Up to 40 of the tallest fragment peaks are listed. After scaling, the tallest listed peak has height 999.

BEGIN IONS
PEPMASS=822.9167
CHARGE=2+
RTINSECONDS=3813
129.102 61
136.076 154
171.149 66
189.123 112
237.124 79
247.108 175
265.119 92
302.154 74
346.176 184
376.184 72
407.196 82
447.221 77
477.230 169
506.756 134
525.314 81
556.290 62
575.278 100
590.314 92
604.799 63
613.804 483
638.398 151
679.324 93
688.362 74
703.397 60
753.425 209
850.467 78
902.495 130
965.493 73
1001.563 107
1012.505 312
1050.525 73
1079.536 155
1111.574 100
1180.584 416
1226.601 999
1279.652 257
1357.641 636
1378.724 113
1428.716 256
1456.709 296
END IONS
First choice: TRGPLLDSGDVDMVVA
Estimated confidence: confident, 99%
Mods: none
Elemental formula: C69H117N19O25S
Error: -0.0 ppm
Matched intensity: 57%
Bonds covered: 8 of 15
Residues whose order the peaks leave open: T1-L5, S8-D10, V15-A16
Interpreted peaks: y2 = 189.123; b10^2+ = 506.756; b5 = 525.314; b11^2+ = 556.290; b12-H2O^2+ = 604.799; b12^2+ = 613.804; b6 = 638.398; b13^2+ = 679.324; b7 = 753.425; b10 = 1012.505; b11 = 1111.574; b12 = 1226.601; b13 = 1357.641; a14 = 1428.716; b14 = 1456.709

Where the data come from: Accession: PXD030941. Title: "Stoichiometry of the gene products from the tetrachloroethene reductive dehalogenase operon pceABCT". Protein cleavage by trypsin. The instrument in this experiment was Orbitrap Exploris 480.